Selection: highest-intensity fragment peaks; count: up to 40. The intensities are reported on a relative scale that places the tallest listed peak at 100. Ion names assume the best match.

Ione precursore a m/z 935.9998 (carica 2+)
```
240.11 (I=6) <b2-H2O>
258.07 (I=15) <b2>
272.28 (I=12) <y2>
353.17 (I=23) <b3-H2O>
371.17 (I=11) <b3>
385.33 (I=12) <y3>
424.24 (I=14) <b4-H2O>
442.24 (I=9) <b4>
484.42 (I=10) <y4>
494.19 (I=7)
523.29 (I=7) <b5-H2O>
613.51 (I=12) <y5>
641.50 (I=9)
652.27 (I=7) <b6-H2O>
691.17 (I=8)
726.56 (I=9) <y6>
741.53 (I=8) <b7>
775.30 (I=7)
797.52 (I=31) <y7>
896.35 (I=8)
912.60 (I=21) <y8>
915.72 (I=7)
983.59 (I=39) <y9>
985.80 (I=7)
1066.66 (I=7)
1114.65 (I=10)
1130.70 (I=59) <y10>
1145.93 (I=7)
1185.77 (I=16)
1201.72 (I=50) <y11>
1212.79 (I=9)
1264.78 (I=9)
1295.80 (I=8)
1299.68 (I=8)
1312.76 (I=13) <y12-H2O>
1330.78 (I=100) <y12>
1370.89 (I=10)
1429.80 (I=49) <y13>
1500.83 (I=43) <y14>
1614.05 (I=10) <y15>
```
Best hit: EQLAVEAFADALEVIPR
P(correct): 99%
Competing matches: none
Modified residues: none
Formula: C84H135N21O27
Share of listed intensity explained: 81%
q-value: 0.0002

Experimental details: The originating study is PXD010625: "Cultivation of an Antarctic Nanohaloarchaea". Recorded for this sample: run type: fraction series; organism: Candidatus Nanohaloarchaeum antarcticus with Halorubrum lacusprofundi (enrichment co-culture); material: cells (whole cell protein extract); extract: SDS-PAGE gel slice, in-gel trypsin digest; fraction: gel slice 95-175 kDa. Enzyme: trypsin. Measured on Orbitrap Fusion Lumos. Fragment tolerance: 0.5 m/z.